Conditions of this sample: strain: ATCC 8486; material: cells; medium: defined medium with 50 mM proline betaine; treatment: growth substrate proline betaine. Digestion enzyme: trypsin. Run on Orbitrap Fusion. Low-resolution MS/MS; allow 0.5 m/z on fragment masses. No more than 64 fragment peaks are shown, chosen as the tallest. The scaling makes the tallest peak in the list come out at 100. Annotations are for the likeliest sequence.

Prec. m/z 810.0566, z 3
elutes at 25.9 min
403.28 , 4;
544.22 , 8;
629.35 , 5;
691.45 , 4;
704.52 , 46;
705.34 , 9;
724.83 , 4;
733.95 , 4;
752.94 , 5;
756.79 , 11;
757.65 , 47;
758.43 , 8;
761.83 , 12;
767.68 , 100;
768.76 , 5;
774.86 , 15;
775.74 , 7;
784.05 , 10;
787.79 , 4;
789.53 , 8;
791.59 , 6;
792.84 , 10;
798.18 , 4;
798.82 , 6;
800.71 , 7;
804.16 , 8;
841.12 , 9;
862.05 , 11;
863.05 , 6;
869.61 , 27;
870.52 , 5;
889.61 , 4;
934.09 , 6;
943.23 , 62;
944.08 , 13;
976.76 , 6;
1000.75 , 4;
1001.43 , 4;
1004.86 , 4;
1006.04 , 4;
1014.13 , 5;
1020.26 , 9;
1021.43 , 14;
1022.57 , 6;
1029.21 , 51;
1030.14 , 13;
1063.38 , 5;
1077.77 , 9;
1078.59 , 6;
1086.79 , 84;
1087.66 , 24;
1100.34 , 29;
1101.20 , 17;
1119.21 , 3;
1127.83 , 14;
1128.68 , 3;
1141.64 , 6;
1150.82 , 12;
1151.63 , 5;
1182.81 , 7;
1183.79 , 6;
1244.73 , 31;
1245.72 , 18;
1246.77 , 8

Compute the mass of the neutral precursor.
The neutral mass is 2427.148 Da, from (m/z − 1.00728) × 3.

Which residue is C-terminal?
Arginine (R)

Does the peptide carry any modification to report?
Negative.

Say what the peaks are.
y3 403.28 | b5 544.22 | y5 629.35 | b6 691.45 | y11 2+ 704.52 | y12 2+ 761.83 | y20 3+ 767.68 | y14 2+ 841.12 | y15 2+ 869.61 | y16 2+ 943.23 | y17 2+ 1000.75 | b10 1021.43 | b10 M+1 1022.57 | y18 2+ 1029.21 | y19 2+ 1086.79 | b20 2+ 1127.83 | y20 2+ 1150.82

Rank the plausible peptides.
KKDGDFGASDLMNYTRPEVER (confidence 99%)